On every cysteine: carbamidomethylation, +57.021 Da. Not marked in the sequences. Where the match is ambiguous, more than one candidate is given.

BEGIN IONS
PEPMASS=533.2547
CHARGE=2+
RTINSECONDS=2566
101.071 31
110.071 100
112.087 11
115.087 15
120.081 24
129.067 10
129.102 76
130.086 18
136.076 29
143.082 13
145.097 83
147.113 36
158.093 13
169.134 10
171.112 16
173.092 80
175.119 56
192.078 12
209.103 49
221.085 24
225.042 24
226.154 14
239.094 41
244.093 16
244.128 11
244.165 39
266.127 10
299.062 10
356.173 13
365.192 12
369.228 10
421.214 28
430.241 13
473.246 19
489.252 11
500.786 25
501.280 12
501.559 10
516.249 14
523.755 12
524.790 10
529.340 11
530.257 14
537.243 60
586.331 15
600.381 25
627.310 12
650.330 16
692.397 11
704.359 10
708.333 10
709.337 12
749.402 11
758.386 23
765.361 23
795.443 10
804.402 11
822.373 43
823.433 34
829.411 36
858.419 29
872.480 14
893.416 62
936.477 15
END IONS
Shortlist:
#1 TAAGDLGGTM(ox)R, 99%
Modifications: oxidation on M10
Molecular formula: C41H72N14O17S
Explained intensity: 35%
Measured neutral mass: 1064.495 Da
Identified fragments: 175.119 y1; 537.243 y5; 650.330 y6; 765.361 y7; 822.373 y8; 893.416 y9; 173.092 b2; 244.128 b3; 158.093 y1-NH3; 473.246 y5-CH4SO; 586.331 y6-CH4SO; 829.411 y9-CH4SO; 145.097 a2; 244.093 AGD internal; 112.087 immonium R-NH3

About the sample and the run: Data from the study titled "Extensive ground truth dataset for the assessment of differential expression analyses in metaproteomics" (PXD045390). Protein digestion was performed with trypsin. Measured on Orbitrap Exploris 480 (HCD).